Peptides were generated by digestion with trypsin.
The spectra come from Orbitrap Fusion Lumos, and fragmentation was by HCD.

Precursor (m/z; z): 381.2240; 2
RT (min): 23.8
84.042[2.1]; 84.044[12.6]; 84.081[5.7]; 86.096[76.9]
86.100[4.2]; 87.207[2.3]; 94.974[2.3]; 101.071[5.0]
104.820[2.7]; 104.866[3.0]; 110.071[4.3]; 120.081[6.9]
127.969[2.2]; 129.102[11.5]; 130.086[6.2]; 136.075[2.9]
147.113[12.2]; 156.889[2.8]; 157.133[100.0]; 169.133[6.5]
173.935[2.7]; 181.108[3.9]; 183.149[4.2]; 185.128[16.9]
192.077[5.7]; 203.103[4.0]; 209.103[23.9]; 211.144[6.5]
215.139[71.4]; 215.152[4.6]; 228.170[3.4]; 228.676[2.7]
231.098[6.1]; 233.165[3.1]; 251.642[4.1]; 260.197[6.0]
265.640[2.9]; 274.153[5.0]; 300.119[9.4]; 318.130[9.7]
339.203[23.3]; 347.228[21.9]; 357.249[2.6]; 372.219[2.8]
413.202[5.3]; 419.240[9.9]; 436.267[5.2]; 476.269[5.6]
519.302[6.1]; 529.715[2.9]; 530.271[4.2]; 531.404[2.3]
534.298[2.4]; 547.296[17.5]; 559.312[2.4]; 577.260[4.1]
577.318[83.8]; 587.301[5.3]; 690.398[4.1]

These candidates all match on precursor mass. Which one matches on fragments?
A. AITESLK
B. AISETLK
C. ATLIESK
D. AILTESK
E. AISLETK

Answer: A (AITESLK).

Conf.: 99%
Peak assignments:
| m/z | ion |
|---|---|
| 84.044 | imm(E-H2O) |
| 84.081 | imm(K-NH3) |
| 86.096 | imm(L/I) |
| 129.102 | y1-H2O |
| 130.086 | y1-NH3 |
| 147.113 | y1 |
| 157.133 | a2 |
| 185.128 | b2 |
| 203.103 | TE-CO internal |
| 215.139 | IT internal |
| 231.098 | TE internal |
| 260.197 | y2 |
| 300.119 | TES-H2O internal |
| 318.130 | TES internal |
| 347.228 | y3 |
| 372.219 | precursor-H2O²⁺ |
| 476.269 | y4 |
| 559.312 | y5-H2O |
| 577.318 | y5 |
| 690.398 | y6 |